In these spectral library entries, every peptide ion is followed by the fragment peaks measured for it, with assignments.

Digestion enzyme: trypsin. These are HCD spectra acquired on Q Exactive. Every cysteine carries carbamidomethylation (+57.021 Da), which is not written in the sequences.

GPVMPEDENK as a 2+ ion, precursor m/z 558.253
102.05 2 immonium E
104.05 3 immonium M
110.07 2
127.09 36 a2
129.10 15 y1-H2O
130.09 7 y1-NH3
132.05 1
133.04 4
136.08 19
147.11 11 y1
155.08 82 b2
155.12 3
157.13 3
169.13 12 int(PV-CO)
181.10 4
185.13 1
193.10 4
197.13 4 int(PV)
199.11 2 int(PE-CO)
200.14 2
203.12 2
207.11 12
210.03 4
215.14 2
218.15 8
226.12 3
226.13 2
226.15 26 a3
227.10 5 int(PE)
232.14 5
235.11 3
236.14 6 b3-H2O
244.13 3 y2-NH3
245.08 2 int(ED)
254.15 62 b3
261.16 12 y2
275.10 2
284.17 3
286.12 5
292.13 9
292.17 9
309.19 12
340.17 3
342.13 9 int(PED)
357.19 8 a4
366.16 4 y6^2+
372.19 6 y3-H2O
384.23 2
385.19 3 b4
390.20 6 y3
417.22 2
430.24 2
443.18 3
470.19 2
471.17 12 int(PEDE)
473.17 4 int(MPED)
488.20 2 y4-NH3
505.23 16 y4
523.25 3
527.74 2
536.75 7
540.20 2
549.76 2
568.19 3
585.21 6 int(PEDEN)
586.20 7
602.22 3
603.22 6
634.27 7 y5
644.26 2
646.64 1
653.36 2
661.29 3
710.39 4
713.35 8
714.30 8 y6-NH3
716.25 3
717.24 2
729.28 2
731.32 100 y6
767.41 3
772.32 2
774.37 2
800.32 8
814.94 2
844.35 3 y7-H2O
862.36 37 y7
863.35 6
865.39 2
871.39 11
873.38 2
882.43 11
899.38 6
926.38 2
932.44 5
942.42 6
944.41 2 y8-NH3
961.43 10 y8
970.42 4
1003.48 2
Conf.: almost certain